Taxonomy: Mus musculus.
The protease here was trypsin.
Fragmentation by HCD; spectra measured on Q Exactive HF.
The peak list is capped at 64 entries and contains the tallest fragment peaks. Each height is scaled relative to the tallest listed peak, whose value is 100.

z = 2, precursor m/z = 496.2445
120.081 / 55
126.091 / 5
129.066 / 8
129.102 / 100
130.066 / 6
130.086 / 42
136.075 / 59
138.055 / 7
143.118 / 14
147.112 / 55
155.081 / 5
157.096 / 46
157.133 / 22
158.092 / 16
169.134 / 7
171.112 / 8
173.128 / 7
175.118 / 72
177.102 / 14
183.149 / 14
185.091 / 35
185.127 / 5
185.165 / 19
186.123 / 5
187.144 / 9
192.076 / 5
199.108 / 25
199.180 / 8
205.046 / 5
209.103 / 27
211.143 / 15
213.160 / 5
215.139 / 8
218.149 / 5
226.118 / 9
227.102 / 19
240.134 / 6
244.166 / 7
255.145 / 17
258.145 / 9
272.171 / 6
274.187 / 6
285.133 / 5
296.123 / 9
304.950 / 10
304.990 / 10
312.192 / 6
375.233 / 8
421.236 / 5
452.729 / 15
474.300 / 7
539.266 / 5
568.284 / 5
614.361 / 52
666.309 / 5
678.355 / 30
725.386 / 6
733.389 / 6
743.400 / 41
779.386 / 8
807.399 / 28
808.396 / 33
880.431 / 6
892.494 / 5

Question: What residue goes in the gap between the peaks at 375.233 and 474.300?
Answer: The step is 99.067; valine (V) has residue mass 99.068 and matches it.

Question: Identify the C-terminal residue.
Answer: That is arginine (R).

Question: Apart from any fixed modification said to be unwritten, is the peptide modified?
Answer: Yes; oxidation on M5.

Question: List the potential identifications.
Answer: SPEGM[Oxidation]VSLR
Confidence: 99%

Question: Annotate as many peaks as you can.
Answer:
  175.12 y1
  614.36 y6-CH4SO
  157.10 a2
  743.40 y7-CH4SO
  185.09 b2
  678.36 y6
  807.40 y7
  158.09 y1-NH3
  452.73 y8(2+)
  296.12 b3-H2O
  375.23 y3
  474.30 y4

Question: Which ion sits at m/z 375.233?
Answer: The signal at m/z 375.233 is annotated y3: the last 3 residues (SLR), charge 1+.